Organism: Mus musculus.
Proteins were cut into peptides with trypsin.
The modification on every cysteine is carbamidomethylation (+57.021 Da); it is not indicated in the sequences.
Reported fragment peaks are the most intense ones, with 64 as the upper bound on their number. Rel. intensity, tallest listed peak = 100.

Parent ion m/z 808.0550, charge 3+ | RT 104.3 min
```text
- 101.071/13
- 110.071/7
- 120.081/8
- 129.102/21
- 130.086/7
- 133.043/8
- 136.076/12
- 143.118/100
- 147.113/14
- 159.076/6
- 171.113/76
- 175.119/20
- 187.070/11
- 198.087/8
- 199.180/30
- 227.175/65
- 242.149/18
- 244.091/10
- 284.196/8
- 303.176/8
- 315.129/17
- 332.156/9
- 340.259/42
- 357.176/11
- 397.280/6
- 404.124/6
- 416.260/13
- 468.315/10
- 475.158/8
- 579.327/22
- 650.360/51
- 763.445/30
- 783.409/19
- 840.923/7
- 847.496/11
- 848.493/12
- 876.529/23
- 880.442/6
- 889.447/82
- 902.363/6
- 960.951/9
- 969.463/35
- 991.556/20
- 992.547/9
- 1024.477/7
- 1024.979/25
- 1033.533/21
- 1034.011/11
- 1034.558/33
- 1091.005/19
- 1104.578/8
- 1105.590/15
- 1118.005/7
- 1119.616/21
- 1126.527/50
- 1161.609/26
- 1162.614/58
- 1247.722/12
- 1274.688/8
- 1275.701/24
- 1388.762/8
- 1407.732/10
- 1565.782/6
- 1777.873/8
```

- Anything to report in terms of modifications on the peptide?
  None.

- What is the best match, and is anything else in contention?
  AVADQCPDSACKQDLLAYLQR
Match confidence: almost certain, 99%

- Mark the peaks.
  101.071 [immonium Q], 133.043 [immonium C(cam)], 136.076 [immonium Y], 143.118 [a2], 159.076 [internal SA], 171.113 [b2], 175.119 [y1], 187.070 [internal AD], 199.180 [internal LL-CO], 227.175 [internal LL], 242.149 [b3], 244.091 [internal DQ], 303.176 [y2], 315.129 [internal ADQ], 357.176 [b4], 404.124 [internal DQC], 416.260 [y3], 475.158 [internal ADQC], 579.327 [y4], 650.360 [y5], 763.445 [y6], 783.409 [y13++], 840.923 [y14++], 876.529 [y7], 880.442 [y15-H2O++], 889.447 [y15++], 960.951 [y16-NH3++], 969.463 [y16++], 991.556 [y8], 1024.477 [y17-H2O++], 1024.979 [y17-NH3++], 1091.005 [y18++], 1118.005 [y19-NH3++], 1119.616 [y9], 1126.527 [y19++], 1247.722 [y10], 1407.732 [y11], 1777.873 [y15]